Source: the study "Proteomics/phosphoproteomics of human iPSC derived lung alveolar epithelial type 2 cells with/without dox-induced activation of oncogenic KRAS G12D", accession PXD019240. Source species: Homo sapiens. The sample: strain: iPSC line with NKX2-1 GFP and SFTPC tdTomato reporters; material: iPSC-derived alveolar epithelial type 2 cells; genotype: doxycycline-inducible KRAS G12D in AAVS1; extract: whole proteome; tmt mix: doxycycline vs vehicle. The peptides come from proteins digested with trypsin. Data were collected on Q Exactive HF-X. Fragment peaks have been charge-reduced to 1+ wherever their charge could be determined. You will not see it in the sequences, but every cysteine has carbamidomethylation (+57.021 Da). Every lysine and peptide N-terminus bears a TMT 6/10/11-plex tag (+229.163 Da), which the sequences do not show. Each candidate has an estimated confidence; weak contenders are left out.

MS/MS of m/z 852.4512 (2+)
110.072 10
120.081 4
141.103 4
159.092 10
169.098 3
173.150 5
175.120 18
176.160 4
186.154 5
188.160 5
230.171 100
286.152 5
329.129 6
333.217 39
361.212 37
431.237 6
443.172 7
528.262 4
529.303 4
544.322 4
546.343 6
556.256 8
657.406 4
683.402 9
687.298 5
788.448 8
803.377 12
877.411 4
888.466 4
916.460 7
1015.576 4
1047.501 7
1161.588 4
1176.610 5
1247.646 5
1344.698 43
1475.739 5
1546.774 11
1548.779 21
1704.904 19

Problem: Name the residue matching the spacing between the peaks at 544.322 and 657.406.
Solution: Delta = 113.084; match: leucine or isoleucine (L/I) (residue mass 113.084).

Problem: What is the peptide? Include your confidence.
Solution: MPACNIMLLGAQR
P(correct): 0.99

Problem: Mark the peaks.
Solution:
y1	175.12
intact tag	230.17
y2-NH3	286.15
int PAC	329.13
a1	333.22
b1	361.21
y4	431.24
int PACN	443.17
b3	529.30
y5	544.32
int PACNI	556.26
y6	657.41
int PACNIM	687.30
y7	788.45
b5	803.38
a6	888.47
b6	916.46
y9	1015.58
b7	1047.50

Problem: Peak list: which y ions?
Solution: y1, y4, y5, y6, y7 and y9.

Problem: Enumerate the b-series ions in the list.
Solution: b1, b3, b5, b6 and b7.